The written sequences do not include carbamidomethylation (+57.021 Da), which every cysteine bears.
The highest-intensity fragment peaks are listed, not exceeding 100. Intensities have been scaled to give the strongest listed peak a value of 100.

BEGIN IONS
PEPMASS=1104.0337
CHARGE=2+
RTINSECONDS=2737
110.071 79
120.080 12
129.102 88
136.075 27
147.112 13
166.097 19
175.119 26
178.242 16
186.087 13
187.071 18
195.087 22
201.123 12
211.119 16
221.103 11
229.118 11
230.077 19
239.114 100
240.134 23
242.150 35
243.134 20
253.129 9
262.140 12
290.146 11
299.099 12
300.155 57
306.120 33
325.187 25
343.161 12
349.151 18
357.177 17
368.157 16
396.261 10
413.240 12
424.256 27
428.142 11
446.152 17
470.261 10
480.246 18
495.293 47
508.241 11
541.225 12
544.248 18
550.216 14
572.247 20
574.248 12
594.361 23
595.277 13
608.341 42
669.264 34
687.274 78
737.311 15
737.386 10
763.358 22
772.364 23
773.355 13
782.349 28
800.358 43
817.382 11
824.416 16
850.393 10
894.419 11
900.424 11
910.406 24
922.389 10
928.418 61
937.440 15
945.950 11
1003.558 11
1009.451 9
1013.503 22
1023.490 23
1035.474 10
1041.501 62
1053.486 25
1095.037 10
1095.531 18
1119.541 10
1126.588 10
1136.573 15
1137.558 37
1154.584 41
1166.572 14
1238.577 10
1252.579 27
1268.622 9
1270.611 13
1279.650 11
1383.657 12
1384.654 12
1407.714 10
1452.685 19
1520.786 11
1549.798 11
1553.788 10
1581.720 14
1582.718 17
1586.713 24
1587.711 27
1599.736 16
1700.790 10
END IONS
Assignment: HTEGFDIQLINDSEKYGQL - 0.99
Molecular formula: C97H147N25O34; Calculated mass: 2206.0542 Da; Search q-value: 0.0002; From protein: Aminomethyltransferase (gcvT, A0A246ET92); Location: 128-146; Protein's organism: Prevotella intermedia; Neutral mass: 2206.053 Da; Stretches of unproven order: H1-T2, G4-F5, G17-L19
Peak labels: 110.071 is imm. H, 120.080 is imm. F, 136.075 is imm. Y, 186.087 is internal GQ, 187.071 is internal EG, 201.123 is internal DI-28, 211.119 is a2, 221.103 is b2-18, 229.118 is internal DI, 230.077 is internal ND, 239.114 is b2, 242.150 is y2-18, 243.134 is y2-17, 300.155 is y3-17, 343.161 is internal IND, 349.151 is internal YGQ, 357.177 is internal DIQ, 368.157 is b3, 446.152 is internal NDSE, 470.261 is internal DIQL, 480.246 is y4, 508.241 is internal SEKY, 544.248 is a5, 572.247 is b5, 608.341 is y5, 669.264 is b6-18, 687.274 is b6, 737.386 is y6, 772.364 is a7, 782.349 is b7-18, 800.358 is b7, 824.416 is y7, 900.424 is a8, 910.406 is b8-18, 928.418 is b8, 937.440 is b16-17^2, 945.950 is b16^2, 1013.503 is a9, 1023.490 is b9-18, 1035.474 is y9-18, 1041.501 is b9, 1053.486 is y9, 1095.037 is precursor-18^2, 1095.531 is precursor-17^2, 1126.588 is a10, 1136.573 is b10-18, 1137.558 is b10-17, 1154.584 is b10, 1166.572 is y10, 1268.622 is b11, 1279.650 is y11, 1383.657 is b12, 1384.654 is b12 iso1, 1407.714 is y12, 1452.685 is b13-18, 1520.786 is y13, 1581.720 is b14-18, 1582.718 is b14-17, 1599.736 is b14

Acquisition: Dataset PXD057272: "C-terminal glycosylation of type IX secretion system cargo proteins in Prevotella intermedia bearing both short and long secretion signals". Taxonomy: Prevotella intermedia ATCC 25611 = DSM 20706. Anaerobic culture 24 h; membrane, vesicle and culture fluid fractions; partial TFMS deglycosylation; SDS-PAGE into 12 gel segments, in-gel trypsin digestion; nanoLC-MS/MS on Orbitrap Fusion Lumos with FAIMS (-25/-45 V), HCD and targeted CID. Sample details: strain: ATCC 25611; medium: brain-heart infusion and tryptic soy broth with hemin, vitamin K and cysteine; time: 24 h growth. Protein digestion was performed with trypsin. Instrument: Orbitrap Fusion Lumos.